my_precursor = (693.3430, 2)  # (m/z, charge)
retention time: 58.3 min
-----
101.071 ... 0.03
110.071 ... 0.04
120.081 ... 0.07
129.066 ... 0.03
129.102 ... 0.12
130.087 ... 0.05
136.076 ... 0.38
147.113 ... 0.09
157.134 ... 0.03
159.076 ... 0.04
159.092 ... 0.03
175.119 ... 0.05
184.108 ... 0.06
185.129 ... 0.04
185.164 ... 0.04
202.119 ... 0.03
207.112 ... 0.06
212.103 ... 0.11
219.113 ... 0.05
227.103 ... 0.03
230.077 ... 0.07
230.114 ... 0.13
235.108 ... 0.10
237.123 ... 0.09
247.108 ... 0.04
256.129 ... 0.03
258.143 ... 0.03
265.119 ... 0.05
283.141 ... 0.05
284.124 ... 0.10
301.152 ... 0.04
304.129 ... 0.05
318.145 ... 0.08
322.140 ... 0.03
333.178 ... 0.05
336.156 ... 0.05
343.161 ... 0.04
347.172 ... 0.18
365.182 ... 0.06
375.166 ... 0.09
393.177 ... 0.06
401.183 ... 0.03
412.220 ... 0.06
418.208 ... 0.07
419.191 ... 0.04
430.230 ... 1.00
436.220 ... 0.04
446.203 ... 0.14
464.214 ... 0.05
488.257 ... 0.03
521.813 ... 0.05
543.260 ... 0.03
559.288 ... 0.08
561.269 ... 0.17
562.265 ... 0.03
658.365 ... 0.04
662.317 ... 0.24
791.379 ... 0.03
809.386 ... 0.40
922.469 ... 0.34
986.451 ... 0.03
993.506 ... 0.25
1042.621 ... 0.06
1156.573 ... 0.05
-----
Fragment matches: 147.113 (y1 +K), 333.178 (y3 +GE), 430.230 (y4 +P), 561.269 (y5 +M), 662.317 (y6 +T), 809.386 (y7 +F), 922.469 (y8 +L), 993.506 (y9 +A), 1156.573 (y10 +Y), 129.066 (b2 +AG), 230.114 (b3 +T), 393.177 (b4 +Y), 464.214 (b5 +A), 129.102 (y1-H2O), 130.087 (y1-NH3), 258.143 (y2-H2O), 412.220 (y4-H2O), 543.260 (y5-H2O), 791.379 (y7-H2O), 488.257 (y9-H2O²⁺), 212.103 (b3-H2O), 375.166 (b4-H2O), 446.203 (b5-H2O), 559.288 (b6-H2O), 101.071 (a2), 202.119 (a3), 365.182 (a4), 436.220 (a5), 157.134 (int AL-CO), 159.076 (int GT), 185.129 (int AL), 207.112 (int YA-CO), 235.108 (int YA), 237.123 (int TY-CO), 247.108 (int TY-H2O), 265.119 (int TY), 284.124 (int PGE), 304.129 (int GTY-H2O), 318.145 (int TYA-H2O), 322.140 (int GTY), 336.156 (int TYA), 120.081 (imm. F), 136.076 (imm. Y)
Rank 1: AGTYALFTMPGEK
Conf.: 99%
Could also be: -
Molecular formula: C63H96N14O19S
Calculated mass: 1384.6697 Da
Error: +1.3 ppm
Bond coverage: 10 of 12
Measured neutral mass: 1384.671 Da
Order not fixed by the main ion series: A1-G2, G11-E12

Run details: The biological source of the sample is Maribacter sp. MAR_2009_72. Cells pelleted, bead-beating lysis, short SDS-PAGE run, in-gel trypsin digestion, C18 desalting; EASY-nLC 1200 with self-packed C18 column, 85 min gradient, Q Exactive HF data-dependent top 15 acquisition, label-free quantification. The sample: strain: MAR_2009_72 (DSM 29384); material: cells; medium: HaHa_100V with 0.3 g/L casamino acids; treatment: galactose; dose: 2 g/L; time: harvest at OD600 0.25. Proteolysis: trypsin. Which instrument and fragmentation? Q Exactive HF and HCD.